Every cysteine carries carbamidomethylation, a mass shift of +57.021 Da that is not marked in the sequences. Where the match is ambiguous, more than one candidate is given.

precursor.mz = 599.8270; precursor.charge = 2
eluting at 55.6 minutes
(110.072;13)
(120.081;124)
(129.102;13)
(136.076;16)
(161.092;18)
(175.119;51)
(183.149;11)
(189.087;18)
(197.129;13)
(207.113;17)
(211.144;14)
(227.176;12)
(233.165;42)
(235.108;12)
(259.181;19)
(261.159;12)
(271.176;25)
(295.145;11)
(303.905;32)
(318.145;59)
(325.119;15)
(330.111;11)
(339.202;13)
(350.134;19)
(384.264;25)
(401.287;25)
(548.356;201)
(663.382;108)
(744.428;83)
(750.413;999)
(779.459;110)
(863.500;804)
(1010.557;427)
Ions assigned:
* 120.081 = imm(F)
* 161.092 = a2+
* 175.119 = y1+
* 189.087 = b2+
* 207.113 = internal-SF-CO
* 227.176 = internal-LL
* 233.165 = internal-FL-CO
* 235.108 = internal-SF
* 261.159 = internal-FL
* 271.176 = y2-NH3+
* 318.145 = b3-H2O+
* 350.134 = internal-SDF
* 384.264 = y3-NH3+
* 401.287 = y3+
* 548.356 = y4+
* 663.382 = y5+
* 750.413 = y6+
* 863.500 = y7+
* 1010.557 = y8+
Likeliest peptide: TSFLSDFLLR 99%
Cleavages seen: 7 of 9
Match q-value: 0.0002
Source protein: UBX domain-containing protein (PPAR00522_LOCUS1003, A0A7S0UJM2)
Residues the ladder does not order: T1-S2

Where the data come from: Species: Polytomella sp. SAG 198.80. Recorded for this sample: strain: SAG 198.80; material: cells; medium: HBP medium with butyrate (1 gC/L); time: exponential growth phase. Digested with trypsin. Mass spectrometer used: Q Exactive HF.